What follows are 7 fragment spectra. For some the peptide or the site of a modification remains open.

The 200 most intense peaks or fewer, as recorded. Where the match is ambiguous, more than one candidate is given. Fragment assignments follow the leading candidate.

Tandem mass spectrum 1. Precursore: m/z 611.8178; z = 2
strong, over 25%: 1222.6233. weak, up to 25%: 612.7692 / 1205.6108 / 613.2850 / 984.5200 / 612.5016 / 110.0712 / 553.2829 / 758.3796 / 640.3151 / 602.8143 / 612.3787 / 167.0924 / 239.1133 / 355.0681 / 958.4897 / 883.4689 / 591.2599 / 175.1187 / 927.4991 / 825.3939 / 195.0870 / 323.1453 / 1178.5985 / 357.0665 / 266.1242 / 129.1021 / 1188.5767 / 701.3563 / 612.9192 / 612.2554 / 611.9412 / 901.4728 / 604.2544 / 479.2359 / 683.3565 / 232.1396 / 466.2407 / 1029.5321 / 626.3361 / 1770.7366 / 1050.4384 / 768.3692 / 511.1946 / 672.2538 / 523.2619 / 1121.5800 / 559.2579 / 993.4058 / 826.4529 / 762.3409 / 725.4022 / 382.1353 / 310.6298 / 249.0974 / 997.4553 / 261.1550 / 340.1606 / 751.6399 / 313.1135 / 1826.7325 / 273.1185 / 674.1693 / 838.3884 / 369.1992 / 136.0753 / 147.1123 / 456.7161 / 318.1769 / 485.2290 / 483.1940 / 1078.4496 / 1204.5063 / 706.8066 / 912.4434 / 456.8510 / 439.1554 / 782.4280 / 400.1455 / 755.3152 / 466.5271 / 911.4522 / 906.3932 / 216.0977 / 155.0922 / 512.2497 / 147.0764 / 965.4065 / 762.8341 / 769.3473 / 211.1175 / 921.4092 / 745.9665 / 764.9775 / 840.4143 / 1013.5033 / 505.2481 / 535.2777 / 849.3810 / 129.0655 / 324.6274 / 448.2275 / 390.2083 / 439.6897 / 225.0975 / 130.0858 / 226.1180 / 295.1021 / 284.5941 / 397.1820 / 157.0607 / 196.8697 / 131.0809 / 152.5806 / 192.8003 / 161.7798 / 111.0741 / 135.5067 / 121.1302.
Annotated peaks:
* 175.1187 = y1 +R
* 369.1992 = y2 +H(+57.02)
* 683.3565 = y6
* 782.4280 = y7 +V
* 883.4689 = y8 +T
* 984.5200 = y9 +T
* 1121.5800 = y10 +H
* 239.1133 = b2 +TH
* 340.1606 = b3 +T
* 211.1175 = a2
* 602.8143 = precursor-H2O 2+
* 1222.6233 = precursor
* 110.0712 = H immonium
* 111.0741 = H immonium M+1
Leading candidate: THTTVSGVAH(+57.02)R (very weak)

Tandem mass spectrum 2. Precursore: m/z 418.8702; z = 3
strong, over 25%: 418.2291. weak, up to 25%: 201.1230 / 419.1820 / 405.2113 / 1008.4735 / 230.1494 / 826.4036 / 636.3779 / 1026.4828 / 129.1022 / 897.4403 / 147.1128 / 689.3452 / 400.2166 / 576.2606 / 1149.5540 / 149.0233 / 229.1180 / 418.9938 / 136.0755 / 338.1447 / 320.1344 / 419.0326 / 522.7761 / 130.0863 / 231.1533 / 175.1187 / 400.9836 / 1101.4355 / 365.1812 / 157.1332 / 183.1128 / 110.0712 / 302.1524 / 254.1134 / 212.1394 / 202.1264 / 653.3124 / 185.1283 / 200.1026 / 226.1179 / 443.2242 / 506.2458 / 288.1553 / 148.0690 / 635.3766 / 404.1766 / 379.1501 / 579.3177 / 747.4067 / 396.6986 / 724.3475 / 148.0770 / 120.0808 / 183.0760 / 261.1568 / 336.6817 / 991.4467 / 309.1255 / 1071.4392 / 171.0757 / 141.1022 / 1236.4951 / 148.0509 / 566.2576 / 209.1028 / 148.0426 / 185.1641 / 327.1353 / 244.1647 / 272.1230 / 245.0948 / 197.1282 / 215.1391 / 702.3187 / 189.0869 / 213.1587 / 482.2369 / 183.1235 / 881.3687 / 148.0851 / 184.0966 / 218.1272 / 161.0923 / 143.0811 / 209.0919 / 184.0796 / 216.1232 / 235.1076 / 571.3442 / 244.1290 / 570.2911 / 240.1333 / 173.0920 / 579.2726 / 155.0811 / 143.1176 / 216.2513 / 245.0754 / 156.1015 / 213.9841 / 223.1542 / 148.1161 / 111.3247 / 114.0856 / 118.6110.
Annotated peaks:
* 147.1128 = y1 +K
* 261.1568 = y2 +N
* 576.2606 = y5 +DT(+27.99)A
* 689.3452 = y6 +I
* 826.4036 = y7 +H
* 897.4403 = y8 +A
* 1026.4828 = y9 +E
* 570.2911 = y10 2+ +L
* 229.1180 = b2 +DL
* 566.2576 = b5 +EAH
* 129.1022 = y1-H2O
* 130.0863 = y1-NH3
* 244.1290 = y2-NH3
* 443.2242 = y4-H2O
* 1008.4735 = y9-H2O
* 201.1230 = a2
* 209.1028 = int AH
* 245.0754 = int DT(+27.99)
* 320.1344 = int EAH-H2O
* 338.1447 = int EAH
* 110.0712 = H immonium
* 202.1264 = a2 M+1
Leading candidate: DLEAHIDT(+27.99)ANK (strong)
Error: -0.0 ppm | Intensity explained: 30% | Bond coverage: 8 of 10

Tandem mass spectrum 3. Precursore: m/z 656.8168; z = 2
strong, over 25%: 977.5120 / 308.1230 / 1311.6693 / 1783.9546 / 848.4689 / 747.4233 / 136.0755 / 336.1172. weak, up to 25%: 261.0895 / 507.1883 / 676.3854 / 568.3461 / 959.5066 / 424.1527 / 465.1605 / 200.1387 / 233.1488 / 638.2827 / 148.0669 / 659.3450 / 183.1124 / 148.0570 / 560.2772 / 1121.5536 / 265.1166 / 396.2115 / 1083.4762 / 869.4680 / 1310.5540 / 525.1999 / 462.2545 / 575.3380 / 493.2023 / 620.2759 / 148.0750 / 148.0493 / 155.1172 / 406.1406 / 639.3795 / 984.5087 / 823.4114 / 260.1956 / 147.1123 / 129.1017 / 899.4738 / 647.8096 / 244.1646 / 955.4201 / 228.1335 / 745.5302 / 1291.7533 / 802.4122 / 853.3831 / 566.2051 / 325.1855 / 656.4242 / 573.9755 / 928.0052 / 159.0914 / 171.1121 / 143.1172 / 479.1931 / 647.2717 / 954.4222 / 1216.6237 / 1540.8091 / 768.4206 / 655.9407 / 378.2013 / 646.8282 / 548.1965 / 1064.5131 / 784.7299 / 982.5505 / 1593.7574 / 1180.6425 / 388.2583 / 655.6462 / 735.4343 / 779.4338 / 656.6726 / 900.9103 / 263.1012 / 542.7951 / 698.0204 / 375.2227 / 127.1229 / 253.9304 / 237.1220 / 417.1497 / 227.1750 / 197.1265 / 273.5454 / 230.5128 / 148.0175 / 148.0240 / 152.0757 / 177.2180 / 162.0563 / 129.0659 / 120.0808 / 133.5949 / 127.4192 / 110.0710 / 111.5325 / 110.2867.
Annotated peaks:
* 147.1123 = y1 +K
* 260.1956 = y2 +I
* 375.2227 = y3 +D
* 462.2545 = y4 +S
* 575.3380 = y5 +L
* 676.3854 = y6 +T
* 747.4233 = y7 +A
* 848.4689 = y8 +T
* 977.5120 = y9 +E
* 336.1172 = b2 +(+57.02)-DY
* 465.1605 = b3 +E
* 566.2051 = b4 +T
* 129.1017 = y1-H2O
* 959.5066 = y9-H2O
* 548.1965 = b4-H2O
* 308.1230 = a2
* 647.8096 = precursor-H2O 2+
* 136.0755 = Y immonium
Leading candidate: (+57.02)-DYETATLSDIK (weak); or D(+57.02)YETATLSDIK (very weak)
Same sequence; the site is what is uncertain.

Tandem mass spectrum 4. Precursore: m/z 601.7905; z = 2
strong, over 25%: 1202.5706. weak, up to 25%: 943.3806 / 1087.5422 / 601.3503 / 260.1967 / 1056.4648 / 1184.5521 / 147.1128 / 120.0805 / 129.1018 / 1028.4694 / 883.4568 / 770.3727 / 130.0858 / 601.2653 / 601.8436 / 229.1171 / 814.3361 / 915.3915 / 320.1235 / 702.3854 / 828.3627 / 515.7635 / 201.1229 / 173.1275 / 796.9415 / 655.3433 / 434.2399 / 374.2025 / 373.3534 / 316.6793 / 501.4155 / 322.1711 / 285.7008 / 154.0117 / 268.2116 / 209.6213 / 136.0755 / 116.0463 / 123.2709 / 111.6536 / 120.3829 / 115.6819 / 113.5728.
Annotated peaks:
* 147.1128 = y1 +K
* 260.1967 = y2 +L
* 655.3433 = y5 +LME(+21.98)
* 770.3727 = y6 +D
* 883.4568 = y7 +I
* 515.7635 = y8 2+ +F
* 1087.5422 = y9 +G
* 320.1235 = b3 +DGF
* 943.3806 = b8
* 1056.4648 = b9 +L
* 129.1018 = y1-H2O
* 130.0858 = y1-NH3
* 915.3915 = a8
* 1028.4694 = a9
* 1202.5706 = precursor
* 120.0805 = F immonium
Leading candidate: DGFIDLMELK with a sodium ion in place of a proton (+21.982 Da); the site is not settled (strong)

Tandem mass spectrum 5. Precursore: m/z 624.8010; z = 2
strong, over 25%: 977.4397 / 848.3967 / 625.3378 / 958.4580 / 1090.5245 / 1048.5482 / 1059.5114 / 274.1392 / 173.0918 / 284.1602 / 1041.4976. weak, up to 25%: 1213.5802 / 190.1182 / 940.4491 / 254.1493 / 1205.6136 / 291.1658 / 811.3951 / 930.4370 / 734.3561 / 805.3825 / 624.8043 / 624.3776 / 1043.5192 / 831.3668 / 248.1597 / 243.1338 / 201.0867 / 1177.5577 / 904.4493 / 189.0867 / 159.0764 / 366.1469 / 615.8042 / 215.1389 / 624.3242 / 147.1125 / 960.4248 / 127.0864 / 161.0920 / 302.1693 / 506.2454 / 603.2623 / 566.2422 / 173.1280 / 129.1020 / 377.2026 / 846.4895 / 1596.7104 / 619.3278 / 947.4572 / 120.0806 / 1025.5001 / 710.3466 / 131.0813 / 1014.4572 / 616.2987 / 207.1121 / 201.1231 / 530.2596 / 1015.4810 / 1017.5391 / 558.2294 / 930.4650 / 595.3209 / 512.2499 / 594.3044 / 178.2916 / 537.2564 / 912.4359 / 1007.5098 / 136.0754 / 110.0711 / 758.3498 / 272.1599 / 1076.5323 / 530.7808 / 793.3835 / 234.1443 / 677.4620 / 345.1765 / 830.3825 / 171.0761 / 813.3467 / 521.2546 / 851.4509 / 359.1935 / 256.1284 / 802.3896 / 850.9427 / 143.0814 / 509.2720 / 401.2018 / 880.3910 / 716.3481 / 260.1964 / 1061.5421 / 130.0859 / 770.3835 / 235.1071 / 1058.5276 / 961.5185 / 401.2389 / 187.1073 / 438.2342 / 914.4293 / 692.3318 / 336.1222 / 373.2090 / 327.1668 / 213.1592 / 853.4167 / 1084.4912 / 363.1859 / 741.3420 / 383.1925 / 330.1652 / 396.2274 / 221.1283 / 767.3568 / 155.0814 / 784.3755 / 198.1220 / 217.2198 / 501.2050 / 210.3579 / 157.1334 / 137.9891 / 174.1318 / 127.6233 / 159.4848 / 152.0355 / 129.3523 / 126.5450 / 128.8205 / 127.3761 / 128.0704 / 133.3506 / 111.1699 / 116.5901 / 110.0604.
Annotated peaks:
* 147.1125 = y1 +K
* 248.1597 = y2 +T
* 377.2026 = y3 +E
* 506.2454 = y4 +E
* 619.3278 = y5 +L
* 734.3561 = y6 +N(+0.98)
* 848.3967 = y7 +N
* 977.4397 = y8 +E
* 1090.5245 = y9 +L
* 1177.5577 = y10 +S
* 159.0764 = b2 +AS
* 272.1599 = b3 +L
* 401.2018 = b4 +E
* 129.1020 = y1-H2O
* 130.0859 = y1-NH3
* 359.1935 = y3-H2O
* 716.3481 = y6-H2O
* 830.3825 = y7-H2O
* 831.3668 = y7-NH3
* 537.2564 = y9-NH3 2+
* 254.1493 = b3-H2O
* 383.1925 = b4-H2O
* 131.0813 = a2
* 373.2090 = a4
* 624.8043 = precursor 2+
* 330.1652 = int SLE
Leading candidate: ASLENN(+0.98)LEETK (very strong)
Error: -0.5 ppm | Intensity explained: 33% | Bond coverage: 10 of 10

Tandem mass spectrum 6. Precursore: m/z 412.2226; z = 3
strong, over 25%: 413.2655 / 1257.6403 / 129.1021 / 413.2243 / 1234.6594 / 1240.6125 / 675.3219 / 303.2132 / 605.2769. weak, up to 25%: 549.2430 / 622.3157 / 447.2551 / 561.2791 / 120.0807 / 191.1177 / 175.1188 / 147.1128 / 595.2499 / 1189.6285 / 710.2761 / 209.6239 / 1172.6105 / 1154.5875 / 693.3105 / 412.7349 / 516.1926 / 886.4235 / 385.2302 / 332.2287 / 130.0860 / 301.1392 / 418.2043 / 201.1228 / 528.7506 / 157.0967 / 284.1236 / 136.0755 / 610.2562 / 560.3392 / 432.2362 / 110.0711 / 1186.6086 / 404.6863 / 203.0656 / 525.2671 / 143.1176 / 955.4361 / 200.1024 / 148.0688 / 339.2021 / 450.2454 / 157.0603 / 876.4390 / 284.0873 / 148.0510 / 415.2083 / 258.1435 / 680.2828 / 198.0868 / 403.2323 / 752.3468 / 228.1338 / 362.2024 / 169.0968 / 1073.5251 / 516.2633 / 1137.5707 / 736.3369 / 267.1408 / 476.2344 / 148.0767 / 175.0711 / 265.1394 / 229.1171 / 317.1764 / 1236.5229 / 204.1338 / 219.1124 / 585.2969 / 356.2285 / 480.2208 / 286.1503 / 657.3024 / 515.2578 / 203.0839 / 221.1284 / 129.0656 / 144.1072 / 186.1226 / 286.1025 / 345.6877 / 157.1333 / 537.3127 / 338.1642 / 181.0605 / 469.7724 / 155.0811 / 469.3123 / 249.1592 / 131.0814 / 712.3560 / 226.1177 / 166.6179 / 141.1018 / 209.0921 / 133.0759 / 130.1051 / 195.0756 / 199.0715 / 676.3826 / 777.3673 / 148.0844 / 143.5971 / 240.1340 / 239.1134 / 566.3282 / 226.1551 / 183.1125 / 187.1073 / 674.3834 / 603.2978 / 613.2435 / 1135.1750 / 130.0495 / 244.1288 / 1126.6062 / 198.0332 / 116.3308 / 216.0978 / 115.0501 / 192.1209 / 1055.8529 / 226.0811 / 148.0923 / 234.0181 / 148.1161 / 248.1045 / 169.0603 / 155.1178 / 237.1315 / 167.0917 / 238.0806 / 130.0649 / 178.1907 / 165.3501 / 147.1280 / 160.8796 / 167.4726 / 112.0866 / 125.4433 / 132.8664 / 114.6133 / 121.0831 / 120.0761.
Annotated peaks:
* 147.1128 = y1 +K
* 332.2287 = y2 +K(+57.02)
* 166.6179 = y2 2+
* 447.2551 = y3 +D
* 560.3392 = y4 +L
* 674.3834 = y5 +N
* 317.1764 = y7 3+ +FQ
* 286.1503 = b2 +ER
* 561.2791 = b4 +FQ
* 675.3219 = b5 +N
* 338.1642 = b5 2+
* 129.1021 = y1-H2O
* 130.0860 = y1-NH3
* 415.2083 = b3-H2O
* 1234.6594 = precursor
* 112.0866 = R-NH3 immonium
* 120.0807 = F immonium
* 121.0831 = F immonium M+1
Leading candidate: ERFQNLDK(+57.02)K (moderate)

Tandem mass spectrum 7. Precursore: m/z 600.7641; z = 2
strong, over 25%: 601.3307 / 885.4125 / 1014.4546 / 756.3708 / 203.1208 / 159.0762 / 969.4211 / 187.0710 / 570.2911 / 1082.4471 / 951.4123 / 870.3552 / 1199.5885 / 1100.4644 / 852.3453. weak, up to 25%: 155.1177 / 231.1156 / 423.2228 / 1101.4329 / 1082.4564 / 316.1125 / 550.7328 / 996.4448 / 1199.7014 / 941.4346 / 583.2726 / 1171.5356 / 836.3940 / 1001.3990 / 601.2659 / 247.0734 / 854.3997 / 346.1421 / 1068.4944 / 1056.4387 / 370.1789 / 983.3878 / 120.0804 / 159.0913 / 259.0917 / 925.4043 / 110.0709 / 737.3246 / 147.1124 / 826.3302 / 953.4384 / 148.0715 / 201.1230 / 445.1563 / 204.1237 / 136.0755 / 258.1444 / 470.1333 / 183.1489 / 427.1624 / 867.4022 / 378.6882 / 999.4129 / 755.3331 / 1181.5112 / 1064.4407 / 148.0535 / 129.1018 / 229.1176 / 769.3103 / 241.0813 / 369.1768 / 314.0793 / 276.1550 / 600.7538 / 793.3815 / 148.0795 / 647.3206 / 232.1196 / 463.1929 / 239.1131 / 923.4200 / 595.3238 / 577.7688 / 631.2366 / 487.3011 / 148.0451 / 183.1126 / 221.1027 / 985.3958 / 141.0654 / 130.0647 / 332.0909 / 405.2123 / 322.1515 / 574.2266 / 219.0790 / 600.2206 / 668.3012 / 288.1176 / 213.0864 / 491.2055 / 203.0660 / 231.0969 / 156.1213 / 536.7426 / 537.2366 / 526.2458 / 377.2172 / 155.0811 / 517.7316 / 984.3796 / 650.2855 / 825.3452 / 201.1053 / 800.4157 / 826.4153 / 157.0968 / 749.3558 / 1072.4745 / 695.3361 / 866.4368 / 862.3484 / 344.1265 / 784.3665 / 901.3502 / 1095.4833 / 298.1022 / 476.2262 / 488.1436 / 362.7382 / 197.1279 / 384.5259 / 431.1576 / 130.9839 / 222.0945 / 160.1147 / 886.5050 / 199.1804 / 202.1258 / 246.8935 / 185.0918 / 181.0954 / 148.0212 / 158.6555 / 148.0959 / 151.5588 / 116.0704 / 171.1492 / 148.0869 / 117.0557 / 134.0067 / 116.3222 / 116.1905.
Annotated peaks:
* 147.1124 = y1 +K
* 276.1550 = y2 +T(+27.99)
* 423.2228 = y3 +F
* 570.2911 = y4 +F
* 756.3708 = y5 +W
* 378.6882 = y5 2+
* 885.4125 = y6 +E
* 1014.4546 = y7 +E
* 187.0710 = b2 +DA
* 316.1125 = b3 +E
* 445.1563 = b4 +E
* 631.2366 = b5 +W
* 129.1018 = y1-H2O
* 258.1444 = y2-H2O
* 405.2123 = y3-H2O
* 370.1789 = y5-NH3 2+
* 867.4022 = y6-H2O
* 996.4448 = y7-H2O
* 298.1022 = b3-H2O
* 159.0762 = a2
* 288.1176 = a3
* 463.1929 = int EWF
* 120.0804 = F immonium
* 159.0913 = W immonium
Leading candidate: DAEEWFFT(+27.99)K (strong)
Error: +0.1 ppm | Intensity explained: 35% | Bond coverage: 7 of 8

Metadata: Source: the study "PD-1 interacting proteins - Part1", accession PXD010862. Material from Mus musculus was analysed. Short-term expanded CD4+ T cells were lysed in n-dodecyl-β-maltoside buffer. Affinity purification was on Strep-Tactin beads with D-biotin elution, then tryptic digestion. Analysis was on an Orbitrap Fusion Lumos using DDA HCD for the spectral library and SWATH-MS for quantification. Protease: trypsin. Recorded on Orbitrap Fusion Lumos. Charge deconvolution was applied to those fragments whose charge was readable.